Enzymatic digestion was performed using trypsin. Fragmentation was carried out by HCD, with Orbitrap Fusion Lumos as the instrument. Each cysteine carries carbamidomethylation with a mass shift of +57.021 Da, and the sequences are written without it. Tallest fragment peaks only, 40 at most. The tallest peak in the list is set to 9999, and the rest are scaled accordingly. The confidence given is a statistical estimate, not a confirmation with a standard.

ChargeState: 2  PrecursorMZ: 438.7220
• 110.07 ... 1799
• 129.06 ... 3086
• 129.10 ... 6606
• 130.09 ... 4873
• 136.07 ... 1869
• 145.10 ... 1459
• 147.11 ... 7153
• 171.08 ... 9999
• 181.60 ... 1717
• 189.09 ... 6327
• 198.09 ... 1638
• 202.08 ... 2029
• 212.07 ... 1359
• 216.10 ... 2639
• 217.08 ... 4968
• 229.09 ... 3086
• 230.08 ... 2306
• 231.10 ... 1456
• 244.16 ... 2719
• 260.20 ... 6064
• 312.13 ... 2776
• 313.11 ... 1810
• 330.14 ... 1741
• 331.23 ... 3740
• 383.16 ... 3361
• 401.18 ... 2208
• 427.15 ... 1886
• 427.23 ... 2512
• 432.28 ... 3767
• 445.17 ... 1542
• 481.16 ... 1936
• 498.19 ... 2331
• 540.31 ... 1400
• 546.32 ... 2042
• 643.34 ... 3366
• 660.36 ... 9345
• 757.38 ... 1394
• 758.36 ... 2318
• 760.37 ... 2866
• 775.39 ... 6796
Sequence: TDNNTALK
Match confidence: high
Modified residues: none | Matched intensity: 70% | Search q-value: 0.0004 | Precursor neutral mass: 875.429 Da
Ion assignments:
y1 147.11
y2 260.20
y3 331.23
y4 432.28
y5 546.32
y6 660.36
y7 775.39
b2 217.08
b4 445.17
y1-H2O 129.10
y1-NH3 130.09
y6-NH3 643.34
y7-H2O 757.38
y7-NH3 758.36
b3-H2O 313.11
b4-H2O 427.15
a2 189.09
int NT-H2O 198.09
int DN-CO 202.08
int NT 216.10
int NN 229.09
int DN 230.08
int NNT-H2O 312.13
int NNT 330.14
int NNTA 401.18